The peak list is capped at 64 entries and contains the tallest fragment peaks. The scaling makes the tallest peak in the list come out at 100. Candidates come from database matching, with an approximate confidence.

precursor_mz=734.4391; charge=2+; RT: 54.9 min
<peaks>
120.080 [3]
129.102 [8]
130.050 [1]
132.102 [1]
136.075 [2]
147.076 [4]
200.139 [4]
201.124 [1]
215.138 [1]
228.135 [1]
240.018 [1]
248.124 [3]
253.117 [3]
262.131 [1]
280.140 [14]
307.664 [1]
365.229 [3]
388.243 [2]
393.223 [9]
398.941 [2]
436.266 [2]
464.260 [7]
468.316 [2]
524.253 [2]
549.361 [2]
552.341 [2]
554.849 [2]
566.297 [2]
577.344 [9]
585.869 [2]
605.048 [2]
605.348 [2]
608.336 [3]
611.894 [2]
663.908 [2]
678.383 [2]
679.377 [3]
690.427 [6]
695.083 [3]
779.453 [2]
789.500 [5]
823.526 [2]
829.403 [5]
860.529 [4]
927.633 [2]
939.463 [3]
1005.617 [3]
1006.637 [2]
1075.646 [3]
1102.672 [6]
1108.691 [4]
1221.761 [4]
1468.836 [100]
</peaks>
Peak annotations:
  253.117 y2
  608.336 y5
  679.377 y6
  1075.646 y10
  280.140 b3
  393.223 b4
  464.260 b5
  577.344 b6
  690.427 b7
  789.500 b8
  860.529 b9
  1102.672 b11
  585.869 y11-H2O++
  262.131 b3-H2O
  365.229 a4
  436.266 a5
  120.080 immonium F
Potential peptides:
* AAHLALLVAKNISF [almost certain]
PTMs: none; Elemental formula: C69H114N18O17; Backbone bonds with an ion: 9 of 13; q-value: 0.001; Source protein: Solute carrier family 12 member 6 (SLC12A6, Q9UHW9); Residues: 885-898; Organism: Homo sapiens; Neutral mass: 1466.864 Da

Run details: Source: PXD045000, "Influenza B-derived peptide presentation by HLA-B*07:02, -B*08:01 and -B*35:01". Sample origin: Homo sapiens. Cryomilled cell lysis, HLA-I immunoaffinity purification with W6/32, acid elution, RP-HPLC fractionation pooled into 9 pools, iRT peptides spiked; DDA LC-MS/MS on Q Exactive Plus. Recorded for this sample: strain: C1R.B*07:02; material: B-lymphoblastoid cells; genotype: transfected with HLA-B*07:02; treatment: uninfected; extract: HLA class I peptides immunopurified with W6/32 antibody; fraction: pool 6. The peptides went into the measurement without being digested by a protease.